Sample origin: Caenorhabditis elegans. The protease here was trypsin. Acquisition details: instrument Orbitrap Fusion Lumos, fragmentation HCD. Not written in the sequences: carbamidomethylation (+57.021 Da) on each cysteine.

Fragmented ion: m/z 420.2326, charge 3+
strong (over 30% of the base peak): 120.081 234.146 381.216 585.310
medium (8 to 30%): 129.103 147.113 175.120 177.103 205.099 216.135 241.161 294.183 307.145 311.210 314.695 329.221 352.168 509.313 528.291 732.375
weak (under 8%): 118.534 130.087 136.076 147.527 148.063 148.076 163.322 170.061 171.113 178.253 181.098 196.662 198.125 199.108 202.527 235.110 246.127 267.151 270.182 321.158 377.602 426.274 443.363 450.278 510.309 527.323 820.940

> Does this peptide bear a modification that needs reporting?
Modifications to report: none.

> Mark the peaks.
147.113  y(1)
234.146  y(2)
381.216  y(3)
528.291  y(4)
585.310  y(5)
732.375  y(6)
216.135  b(2)
329.221  b(3)
426.274  b(4)
527.323  b(5)
129.103  y(1)-H2O
130.087  y(1)-NH3
198.125  b(2)-H2O
199.108  b(2)-NH3
311.210  b(3)-H2O
509.313  b(5)-H2O
177.103  int. FG-CO
205.099  int. FG
235.110  int. FS
352.168  int. FGF
120.081  imm F

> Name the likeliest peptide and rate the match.
#1 SKLPTFGFFSK 99%

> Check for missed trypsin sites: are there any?
The count is 1, after K2.